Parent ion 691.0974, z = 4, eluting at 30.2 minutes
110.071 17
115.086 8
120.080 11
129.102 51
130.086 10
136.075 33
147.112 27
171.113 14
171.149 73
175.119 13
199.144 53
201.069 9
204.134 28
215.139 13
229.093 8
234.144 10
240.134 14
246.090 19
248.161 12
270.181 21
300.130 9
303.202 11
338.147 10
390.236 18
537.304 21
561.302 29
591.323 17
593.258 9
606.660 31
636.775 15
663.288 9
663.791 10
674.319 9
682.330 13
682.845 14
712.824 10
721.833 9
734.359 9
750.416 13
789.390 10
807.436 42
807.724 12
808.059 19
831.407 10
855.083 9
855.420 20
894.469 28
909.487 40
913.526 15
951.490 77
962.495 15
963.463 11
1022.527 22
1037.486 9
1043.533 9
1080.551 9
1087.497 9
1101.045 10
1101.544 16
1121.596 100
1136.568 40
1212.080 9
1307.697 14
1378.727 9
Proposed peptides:
1. VVAAGYDYGHNVHASVPNTYRIETK (confidence 90%)
PTMs: none | Formula: C123H185N35O38 | Theoretical neutral mass: 2760.3620 Da | Mass error: -0.5 ppm | Backbone bonds with an ion: 10 of 24 | Neutral mass: 2760.360 Da | Order not fixed by the main ion series: G5-Y6, Y8-H13, S15-V16, P17-E23
Peaks accounted for: 147.11 (y1) | 248.16 (y2) | 1121.60 (y9) | 1307.70 (y11) | 1378.73 (y12) | 1043.53 (y18^2+) | 1101.05 (y19^2+) | 734.36 (y19^3+) | 807.72 (y21^3+) | 831.41 (y22^3+) | 855.08 (y23^3+) | 199.14 (b2) | 270.18 (b3) | 561.30 (b6) | 129.10 (y1-H2O) | 130.09 (y1-NH3) | 171.15 (a2) | 110.07 (imm(H)) | 136.08 (imm(Y)) | 808.06 (y21^3+ isotope) | 855.42 (y23^3+ isotope) | 1101.54 (y19^2+ isotope)

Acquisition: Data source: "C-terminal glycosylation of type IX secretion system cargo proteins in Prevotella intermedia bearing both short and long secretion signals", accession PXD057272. The sample analysed here came from Prevotella intermedia ATCC 25611 = DSM 20706. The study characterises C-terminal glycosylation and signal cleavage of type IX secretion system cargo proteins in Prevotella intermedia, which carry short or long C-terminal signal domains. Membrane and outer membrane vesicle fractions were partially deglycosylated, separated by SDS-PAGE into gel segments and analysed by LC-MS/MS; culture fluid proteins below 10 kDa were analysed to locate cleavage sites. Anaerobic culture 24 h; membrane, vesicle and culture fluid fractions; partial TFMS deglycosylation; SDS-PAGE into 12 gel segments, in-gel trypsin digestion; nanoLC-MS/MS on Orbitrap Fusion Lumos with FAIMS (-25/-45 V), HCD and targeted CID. Recorded for this sample: strain: ATCC 25611; medium: brain-heart infusion and tryptic soy broth with hemin, vitamin K and cysteine; time: 24 h growth. Digestion: trypsin. Source instrument: Orbitrap Fusion Lumos.